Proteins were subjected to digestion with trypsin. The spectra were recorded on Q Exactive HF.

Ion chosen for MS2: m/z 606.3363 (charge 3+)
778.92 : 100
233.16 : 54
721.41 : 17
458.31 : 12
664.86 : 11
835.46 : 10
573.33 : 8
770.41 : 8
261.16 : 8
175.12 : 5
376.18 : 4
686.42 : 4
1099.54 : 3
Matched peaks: 175.12 = y1, 233.16 = a2, 261.16 = b2, 376.18 = b3, 458.31 = y4, 573.33 = y5, 664.86 = y11++, 686.42 = y6, 721.41 = y12++, 770.41 = y13-NH3++, 778.92 = y13++, 835.46 = y14++
Assignment: FIDLTREQQLDVIAR
Certainty: 0.99
Alternatives: none
Error: +1.5 ppm
Share of listed intensity explained: 99%
Bonds covered: 8 of 14
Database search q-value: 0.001
Measured neutral mass: 1815.987 Da